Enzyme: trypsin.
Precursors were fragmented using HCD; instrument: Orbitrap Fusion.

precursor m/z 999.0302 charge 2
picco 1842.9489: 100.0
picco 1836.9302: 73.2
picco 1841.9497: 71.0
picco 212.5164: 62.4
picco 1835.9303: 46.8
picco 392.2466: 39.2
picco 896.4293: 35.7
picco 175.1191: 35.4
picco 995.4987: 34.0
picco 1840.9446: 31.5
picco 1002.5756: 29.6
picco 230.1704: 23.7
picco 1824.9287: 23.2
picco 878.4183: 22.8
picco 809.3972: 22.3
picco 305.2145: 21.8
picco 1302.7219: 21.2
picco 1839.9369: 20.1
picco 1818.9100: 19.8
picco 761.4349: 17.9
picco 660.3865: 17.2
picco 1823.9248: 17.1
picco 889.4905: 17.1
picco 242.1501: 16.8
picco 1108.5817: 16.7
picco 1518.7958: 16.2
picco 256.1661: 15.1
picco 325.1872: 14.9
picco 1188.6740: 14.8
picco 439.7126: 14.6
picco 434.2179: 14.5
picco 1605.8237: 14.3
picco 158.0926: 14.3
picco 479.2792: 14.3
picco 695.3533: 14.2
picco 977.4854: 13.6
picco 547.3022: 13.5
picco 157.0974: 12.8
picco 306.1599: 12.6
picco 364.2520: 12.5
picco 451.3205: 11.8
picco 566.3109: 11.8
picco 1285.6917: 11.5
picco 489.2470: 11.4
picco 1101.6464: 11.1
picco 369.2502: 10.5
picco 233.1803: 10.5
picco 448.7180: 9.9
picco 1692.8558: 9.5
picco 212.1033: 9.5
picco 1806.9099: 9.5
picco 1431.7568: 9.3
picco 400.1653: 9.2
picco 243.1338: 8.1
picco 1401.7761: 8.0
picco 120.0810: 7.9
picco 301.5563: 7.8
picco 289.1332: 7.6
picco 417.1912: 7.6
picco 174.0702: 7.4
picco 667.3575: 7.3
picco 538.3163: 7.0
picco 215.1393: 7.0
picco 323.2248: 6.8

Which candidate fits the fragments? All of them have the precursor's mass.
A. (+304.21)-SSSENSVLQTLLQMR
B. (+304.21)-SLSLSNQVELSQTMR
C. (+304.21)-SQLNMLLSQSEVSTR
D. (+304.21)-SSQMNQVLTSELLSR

A; (+304.21)-SSSENSVLQTLLQMR.

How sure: 0.90
Assigned peaks:
* 392.2466 = b1
* 896.4293 = b6
* 175.1191 = y1
* 995.4987 = b7
* 1002.5756 = y8
* 878.4183 = b6-H2O
* 809.3972 = b5
* 305.2145 = cleaved tag
* 1302.7219 = y11
* 761.4349 = y6
* 660.3865 = y5
* 889.4905 = y7
* 242.1501 = LQ internal
* 1108.5817 = b8
* 1518.7958 = y13
* 1188.6740 = y10
* 434.2179 = y3
* 1605.8237 = y14
* 158.0926 = y1-NH3
* 479.2792 = b2
* 695.3533 = b4
* 977.4854 = b7-H2O
* 547.3022 = y4
* 306.1599 = y2
* 364.2520 = a1
* 566.3109 = b3
* 1285.6917 = y11-NH3
* 1101.6464 = y9
* 1431.7568 = y12
* 289.1332 = y2-NH3
* 417.1912 = y3-NH3
* 667.3575 = a4
* 538.3163 = a3
* 215.1393 = TL internal